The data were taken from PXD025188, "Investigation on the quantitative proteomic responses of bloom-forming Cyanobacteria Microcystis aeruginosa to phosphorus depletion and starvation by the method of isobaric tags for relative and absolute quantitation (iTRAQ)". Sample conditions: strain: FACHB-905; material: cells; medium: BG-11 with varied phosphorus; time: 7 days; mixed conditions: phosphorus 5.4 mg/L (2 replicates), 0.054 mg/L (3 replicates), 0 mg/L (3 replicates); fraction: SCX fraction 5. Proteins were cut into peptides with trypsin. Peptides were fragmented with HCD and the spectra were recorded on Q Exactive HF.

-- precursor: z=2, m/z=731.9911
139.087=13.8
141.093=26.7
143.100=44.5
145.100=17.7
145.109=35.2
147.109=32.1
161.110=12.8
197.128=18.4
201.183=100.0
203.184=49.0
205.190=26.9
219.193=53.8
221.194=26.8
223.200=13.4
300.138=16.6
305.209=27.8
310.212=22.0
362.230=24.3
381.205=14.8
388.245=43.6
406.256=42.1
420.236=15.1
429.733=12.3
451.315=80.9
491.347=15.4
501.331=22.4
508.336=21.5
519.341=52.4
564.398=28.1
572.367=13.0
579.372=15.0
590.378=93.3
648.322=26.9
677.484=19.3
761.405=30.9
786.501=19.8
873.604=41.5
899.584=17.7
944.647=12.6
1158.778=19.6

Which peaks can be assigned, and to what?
[(451.315, "y1 +K[+304.2054]"), (564.398, "y2 +I"), (677.484, "y3 +I"), (873.604, "y5 +PV"), (944.647, "y6 +A"), (406.256, "b1 +[+304.2054]-T"), (519.341, "b2 +L"), (590.378, "b3 +A"), (786.501, "b5 +PV"), (899.584, "b6 +I"), (501.331, "b2-H2O"), (572.367, "b3-H2O"), (491.347, "a2"), (310.212, "internal PVI"), (305.209, "tag ion")]

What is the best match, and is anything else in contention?
[+304.2054]-TLAPVIIK[+304.2054] (very high)